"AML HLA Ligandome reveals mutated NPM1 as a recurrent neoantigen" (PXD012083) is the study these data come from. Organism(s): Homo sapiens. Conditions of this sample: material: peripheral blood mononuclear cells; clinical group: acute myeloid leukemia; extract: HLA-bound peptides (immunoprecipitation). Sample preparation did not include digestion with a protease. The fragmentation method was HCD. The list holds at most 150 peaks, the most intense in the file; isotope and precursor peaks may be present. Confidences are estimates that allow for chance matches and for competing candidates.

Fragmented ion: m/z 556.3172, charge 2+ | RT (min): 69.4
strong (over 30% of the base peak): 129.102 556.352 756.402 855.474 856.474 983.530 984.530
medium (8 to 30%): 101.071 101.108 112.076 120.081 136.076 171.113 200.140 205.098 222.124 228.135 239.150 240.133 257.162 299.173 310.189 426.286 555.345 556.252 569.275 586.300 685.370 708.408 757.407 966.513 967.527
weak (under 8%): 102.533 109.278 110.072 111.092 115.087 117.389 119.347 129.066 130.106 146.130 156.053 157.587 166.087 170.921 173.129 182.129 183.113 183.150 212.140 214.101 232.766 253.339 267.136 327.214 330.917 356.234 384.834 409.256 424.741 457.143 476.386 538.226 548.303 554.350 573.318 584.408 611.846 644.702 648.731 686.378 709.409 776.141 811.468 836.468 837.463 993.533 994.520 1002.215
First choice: KQVAVRYTF [99%]
Monoisotopic mass: 1110.6186 Da
Intensity explained: 59%
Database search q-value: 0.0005
Organism: Homo sapiens
Precursor neutral mass: 1110.620 Da
Stretches of unproven order: R6-Y7
Peak identities:
| m/z | ion |
|---|---|
| 166.087 | y1 |
| 267.136 | y2 |
| 586.300 | y4 |
| 685.370 | y5 |
| 756.402 | y6 |
| 855.474 | y7 |
| 983.530 | y8 |
| 257.162 | b2 |
| 356.234 | b3 |
| 569.275 | y4-NH3 |
| 966.513 | y8-NH3 |
| 239.150 | b2-H2O |
| 240.133 | b2-NH3 |
| 409.256 | b4-H2O |
| 101.108 | a1 |
| 171.113 | int(VA) |
| 200.140 | int(QV-CO) |
| 228.135 | int(QV) |
| 299.173 | int(QVA) |
| 327.214 | int(AVR) |
| 426.286 | int(VAVR) |
| 101.071 | imm(Q) |
| 120.081 | imm(F) |
| 136.076 | imm(Y) |
| 686.378 | y5 iso1 |
| 757.407 | y6 iso1 |
| 856.474 | y7 iso1 |
| 984.530 | y8 iso1 |